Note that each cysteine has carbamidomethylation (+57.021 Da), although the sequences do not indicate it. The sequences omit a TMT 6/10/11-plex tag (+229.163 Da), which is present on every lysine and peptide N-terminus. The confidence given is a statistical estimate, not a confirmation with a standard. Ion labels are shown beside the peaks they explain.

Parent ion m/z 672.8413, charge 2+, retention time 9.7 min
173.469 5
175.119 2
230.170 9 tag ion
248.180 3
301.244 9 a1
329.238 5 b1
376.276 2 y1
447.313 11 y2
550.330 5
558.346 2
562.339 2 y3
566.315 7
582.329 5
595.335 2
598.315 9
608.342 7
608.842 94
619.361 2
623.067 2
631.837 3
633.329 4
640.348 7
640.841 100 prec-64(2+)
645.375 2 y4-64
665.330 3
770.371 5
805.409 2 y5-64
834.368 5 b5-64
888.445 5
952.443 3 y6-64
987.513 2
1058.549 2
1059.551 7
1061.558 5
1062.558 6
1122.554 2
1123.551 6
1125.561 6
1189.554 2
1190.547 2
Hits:
1. VM[Oxidation]CM[Oxidation]DAK [very likely, 90%]
Modified residues: oxidation on M2 and oxidation on M4 | Molecular formula: C49[13C]8H99N11[15N]2O17S3 | Theoretical neutral mass: 1343.6653 Da | Precursor mass error: +2.0 ppm | Bonds covered: 4 of 6 | Observed mass: 1343.668 Da | Order not fixed by the main ion series: M2-M4

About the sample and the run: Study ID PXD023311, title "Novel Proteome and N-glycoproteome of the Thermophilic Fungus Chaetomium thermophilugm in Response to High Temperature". The material is from Thermochaetoides thermophila. Sample details: strain: CGMCC 3.17990; material: mycelium; medium: CCM medium; time: 3 days growth; temperature: 30, 50 and 55 °C mixed in one TMT set; fraction: 15. Peptides were produced with trypsin as the protease. Acquisition details: instrument Q Exactive Plus, fragmentation HCD.